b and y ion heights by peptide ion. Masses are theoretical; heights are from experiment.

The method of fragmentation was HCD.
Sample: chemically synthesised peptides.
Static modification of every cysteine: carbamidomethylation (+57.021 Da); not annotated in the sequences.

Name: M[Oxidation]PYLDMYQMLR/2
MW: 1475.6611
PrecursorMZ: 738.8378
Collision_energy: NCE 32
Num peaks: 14
175.119 29 y1
245.095 28 b2
288.203 4 y2
408.159 25 b3
419.243 10 y3
547.302 21 y4
636.270 6 b5
665.320 13 y10++
710.365 39 y5
841.406 50 y6
956.433 100 y7
1069.517 76 y8
1232.580 41 y9
1329.633 19 y10

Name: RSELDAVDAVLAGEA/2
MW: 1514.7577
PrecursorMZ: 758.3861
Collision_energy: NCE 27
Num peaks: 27
219.098 9 y2
244.140 1 b2
276.119 13 y3
347.156 18 y4
373.183 1 b3
386.203 4 b7++
443.717 14 b8++
460.240 19 y5
479.235 60 b9++
486.267 2 b4
528.770 100 b10++
559.309 2 y6
585.312 51 b11++
601.294 5 b5
620.830 19 b12++
630.346 1 y7
649.341 7 b13++
672.331 5 b6
713.862 1 b14++
745.373 1 y8
771.400 11 b7
886.427 12 b8
957.464 35 b9
1056.532 68 b10
1169.616 28 b11
1240.653 14 b12
1297.675 10 b13

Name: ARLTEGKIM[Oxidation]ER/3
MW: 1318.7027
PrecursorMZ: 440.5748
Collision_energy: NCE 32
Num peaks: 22
175.119 37 y1
221.642 2 b4++
228.146 17 b2
282.644 9 y4++
304.162 22 y2
341.230 6 b3
346.692 10 y5++
375.202 27 y6++
378.722 6 b7++
435.264 23 b8++
439.724 2 y7++
442.277 32 b4
451.197 69 y3
490.247 6 y8++
546.790 4 y9++
564.281 78 y4
571.320 84 b5
628.341 100 b6
692.376 5 y5
749.397 8 y6
756.436 59 b7
878.440 2 y7

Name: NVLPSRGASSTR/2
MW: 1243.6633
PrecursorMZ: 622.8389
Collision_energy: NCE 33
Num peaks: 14
175.119 48 y1
214.119 100 b2
276.167 6 y2
327.203 24 b3
363.199 2 y3
367.699 2 y7++
459.741 23 y9++
516.283 16 y10++
565.817 4 y11++
578.289 17 y6
667.389 7 b6
918.475 13 y9
969.511 6 b10
1070.559 17 b11

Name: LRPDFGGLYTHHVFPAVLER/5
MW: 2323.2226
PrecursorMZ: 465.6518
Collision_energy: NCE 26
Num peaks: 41
175.119 17 y1
209.126 10 y3++
241.640 1 b4++
258.661 5 y4++
270.192 6 b2
304.162 33 y2
315.174 3 b5++
342.706 25 y6++
343.685 7 b6++
372.195 2 b7++
416.240 2 y7++
417.246 100 y3
428.737 2 b8++
465.570 7 b12+++
465.774 10 y8++
482.272 24 b4
490.261 1 y12+++
498.593 20 b13+++
510.269 1 b9++
516.314 44 y4
534.303 1 y9++
546.963 2 y14+++
547.616 44 b14+++
560.793 1 b10++
565.970 3 y15+++
579.967 7 b15+++
587.351 13 y5
602.833 1 y10++
603.646 14 b16+++
629.341 10 b5
653.357 4 y11++
684.404 23 y6
697.852 41 b12++
734.888 6 y12++
743.383 14 b7
747.386 37 b13++
820.920 57 b14++
831.472 3 y7
856.468 6 b8
904.965 13 b16++
1257.637 1 b11

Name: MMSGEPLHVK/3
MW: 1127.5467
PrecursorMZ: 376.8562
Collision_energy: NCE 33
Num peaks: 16
147.113 19 y1
192.124 2 y3++
246.181 22 y2
263.088 10 b2
297.192 29 y5++
350.120 2 b3
383.240 62 y3
390.224 1 y7++
407.142 1 b4
433.740 2 y8++
496.324 22 y4
536.184 1 b5
593.377 100 y5
722.420 4 y6
779.441 20 y7
866.473 26 y8

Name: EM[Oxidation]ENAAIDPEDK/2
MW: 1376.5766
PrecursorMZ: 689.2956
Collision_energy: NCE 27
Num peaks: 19
147.113 3 y1
262.140 12 y2
277.085 17 b2
391.182 3 y3
406.128 4 b3
488.235 100 y4
520.171 2 b4
591.208 9 b5
603.262 78 y5
624.774 3 y11++
662.245 8 b6
716.346 46 y6
775.329 6 b7
787.383 64 y7
858.420 30 y8
890.356 6 b8
972.463 21 y9
1101.506 29 y10
1116.451 1 b10

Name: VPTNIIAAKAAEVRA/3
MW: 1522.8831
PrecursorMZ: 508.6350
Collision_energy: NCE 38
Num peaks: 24
197.128 10 b2
246.156 4 y2
345.224 35 y3
372.722 10 y7++
408.240 9 y8++
412.219 2 b4
443.759 15 y9++
474.267 20 y4
500.301 21 y10++
525.303 5 b5
545.304 53 y5
556.843 11 y11++
613.864 18 y12++
616.341 100 y6
638.387 3 b6
664.388 36 y13++
712.915 9 y14++
744.436 35 y7
780.461 2 b8
815.473 40 y8
886.510 66 y9
999.595 40 y10
1112.679 6 y11
1226.722 3 y12

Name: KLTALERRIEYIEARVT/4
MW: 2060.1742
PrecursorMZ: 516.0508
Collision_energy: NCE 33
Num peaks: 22
120.066 3 y1
219.134 1 y2
242.186 1 b2
344.703 1 y6++
375.235 1 y3
404.247 1 b10+++
406.753 1 b7++
446.272 7 y4
458.602 1 b11+++
469.269 8 y11+++
496.296 6 b12+++
539.310 1 b13+++
549.977 1 y13+++
562.989 1 b14+++
573.656 5 y14+++
575.315 6 y5
607.339 57 y15+++
645.034 100 y16+++
687.399 1 b11++
688.399 2 y6
703.399 1 y11++
851.462 2 y7